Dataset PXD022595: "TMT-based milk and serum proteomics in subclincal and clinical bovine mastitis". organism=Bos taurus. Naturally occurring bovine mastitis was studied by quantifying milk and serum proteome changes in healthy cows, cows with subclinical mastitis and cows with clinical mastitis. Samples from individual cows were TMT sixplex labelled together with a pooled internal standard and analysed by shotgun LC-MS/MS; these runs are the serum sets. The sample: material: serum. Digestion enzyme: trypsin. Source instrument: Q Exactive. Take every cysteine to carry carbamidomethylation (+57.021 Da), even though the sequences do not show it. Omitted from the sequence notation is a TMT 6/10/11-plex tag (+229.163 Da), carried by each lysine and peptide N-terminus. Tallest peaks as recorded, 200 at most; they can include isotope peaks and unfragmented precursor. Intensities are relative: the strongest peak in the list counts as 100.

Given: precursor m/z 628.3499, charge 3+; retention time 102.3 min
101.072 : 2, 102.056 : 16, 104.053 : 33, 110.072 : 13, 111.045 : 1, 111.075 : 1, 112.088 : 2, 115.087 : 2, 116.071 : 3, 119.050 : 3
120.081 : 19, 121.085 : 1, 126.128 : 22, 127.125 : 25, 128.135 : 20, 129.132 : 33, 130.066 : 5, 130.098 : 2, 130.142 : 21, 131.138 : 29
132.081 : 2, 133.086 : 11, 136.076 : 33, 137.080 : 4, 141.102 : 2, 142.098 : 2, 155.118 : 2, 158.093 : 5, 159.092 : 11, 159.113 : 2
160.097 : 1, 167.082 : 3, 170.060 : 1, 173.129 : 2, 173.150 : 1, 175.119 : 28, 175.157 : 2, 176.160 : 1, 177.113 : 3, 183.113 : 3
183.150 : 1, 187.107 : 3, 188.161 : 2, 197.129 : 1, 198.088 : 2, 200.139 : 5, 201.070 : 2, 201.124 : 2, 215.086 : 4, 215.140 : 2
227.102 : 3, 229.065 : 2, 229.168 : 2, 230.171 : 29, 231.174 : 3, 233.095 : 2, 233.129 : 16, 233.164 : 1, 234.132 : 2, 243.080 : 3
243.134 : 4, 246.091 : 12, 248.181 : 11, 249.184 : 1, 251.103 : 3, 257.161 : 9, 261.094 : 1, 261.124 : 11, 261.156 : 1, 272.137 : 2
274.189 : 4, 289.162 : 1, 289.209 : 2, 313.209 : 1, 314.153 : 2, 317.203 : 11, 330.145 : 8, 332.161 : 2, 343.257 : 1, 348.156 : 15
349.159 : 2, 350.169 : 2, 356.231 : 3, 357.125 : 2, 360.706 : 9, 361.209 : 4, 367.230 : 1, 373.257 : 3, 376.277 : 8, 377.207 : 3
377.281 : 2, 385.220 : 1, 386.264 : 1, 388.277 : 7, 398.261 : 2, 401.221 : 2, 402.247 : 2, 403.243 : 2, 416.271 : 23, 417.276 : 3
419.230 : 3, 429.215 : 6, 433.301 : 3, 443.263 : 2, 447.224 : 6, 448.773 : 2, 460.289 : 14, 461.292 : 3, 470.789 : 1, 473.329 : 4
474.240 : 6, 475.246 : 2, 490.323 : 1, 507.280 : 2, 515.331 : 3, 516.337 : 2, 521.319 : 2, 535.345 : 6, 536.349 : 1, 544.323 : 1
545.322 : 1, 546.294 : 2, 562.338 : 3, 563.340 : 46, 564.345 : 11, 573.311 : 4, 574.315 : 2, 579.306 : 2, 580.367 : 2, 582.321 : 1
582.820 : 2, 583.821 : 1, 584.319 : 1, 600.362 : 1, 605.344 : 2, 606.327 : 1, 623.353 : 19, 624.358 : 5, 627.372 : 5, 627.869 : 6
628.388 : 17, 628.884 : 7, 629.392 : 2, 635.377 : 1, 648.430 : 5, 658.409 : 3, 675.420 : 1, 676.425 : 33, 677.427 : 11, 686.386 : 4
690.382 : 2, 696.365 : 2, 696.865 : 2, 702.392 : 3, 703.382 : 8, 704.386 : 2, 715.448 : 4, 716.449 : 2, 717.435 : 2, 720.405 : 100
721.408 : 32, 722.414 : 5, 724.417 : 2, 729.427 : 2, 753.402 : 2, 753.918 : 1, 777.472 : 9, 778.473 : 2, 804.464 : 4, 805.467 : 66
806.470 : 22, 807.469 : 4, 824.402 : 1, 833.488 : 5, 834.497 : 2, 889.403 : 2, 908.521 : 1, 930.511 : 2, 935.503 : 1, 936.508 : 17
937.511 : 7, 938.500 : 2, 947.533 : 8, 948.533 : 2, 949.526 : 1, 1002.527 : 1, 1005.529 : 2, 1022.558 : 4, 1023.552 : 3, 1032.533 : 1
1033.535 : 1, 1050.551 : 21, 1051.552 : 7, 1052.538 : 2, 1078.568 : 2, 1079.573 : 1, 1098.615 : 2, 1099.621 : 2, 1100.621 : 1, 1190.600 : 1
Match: SVFLEMNIPYSVVR, 99%
Molecular formula: C84[13C]4H140N19[15N]O23S
Mass error: +2.8 ppm
Bond coverage: 13 of 13
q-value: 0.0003
Species: Bos taurus
Measured neutral mass: 1882.028 Da
Order not shown by the fragments: none
Peak assignments: 102.06 is imm E; 104.05 is imm M; 112.09 is imm R-17; 120.08 is imm F; 121.09 is imm F iso1; 126.13 is reporter; 127.13 is reporter; 128.14 is reporter; 129.13 is reporter; 130.14 is reporter; 131.14 is reporter; 136.08 is imm Y; 137.08 is imm Y iso1; 158.09 is y1-17; 159.11 is int(SV-28); 175.12 is y1; 187.11 is int(SV); 215.14 is int(LE-28); 230.17 is tag ion; 231.17 is tag ion iso1; 233.13 is int(PY-28); 234.13 is int(PY-28) iso1; 243.13 is int(LE); 246.09 is int(MN); 251.10 is int(YS); 257.16 is y2-17; 261.12 is int(PY); 274.19 is y2; 289.21 is a1; 317.20 is b1; 330.15 is int(PYS-18); 332.16 is int(YSV-18); 348.16 is int(PYS); 349.16 is int(PYS) iso1; 350.17 is int(YSV); 356.23 is y3-17; 360.71 is y6(2+); 361.21 is y6(2+) iso1; 373.26 is y3; 388.28 is a2; 398.26 is b2-18; 416.27 is b2; 417.28 is b2 iso1; 443.26 is y4-17; 447.22 is int(PYSV); 460.29 is y4; 461.29 is y4 iso1; 535.35 is a3; 536.35 is a3 iso1; 546.29 is int(PYSVV); 563.34 is b3; 564.35 is b3 iso1; 605.34 is y5-18; 606.33 is y5-17; 623.35 is y5; 624.36 is y5 iso1; 648.43 is a4; 658.41 is b4-18; 676.43 is b4; 677.43 is b4 iso1; 702.39 is y6-18; 703.38 is y6-17; 704.39 is y6-17 iso1; 720.41 is y6; 721.41 is y6 iso1; 722.41 is y6 iso2; 777.47 is a5; 778.47 is a5 iso1; 805.47 is b5; 806.47 is b5 iso1; 807.47 is b5 iso2; 833.49 is y7; 834.50 is y7 iso1; 930.51 is y8-17; 936.51 is b6; 937.51 is b6 iso1; 947.53 is y8; 948.53 is y8 iso1; 1022.56 is a7; 1032.53 is b7-18; 1033.54 is b7-18 iso1; 1050.55 is b7; 1051.55 is b7 iso1; 1078.57 is y9; 1079.57 is y9 iso1; 1190.60 is y10-17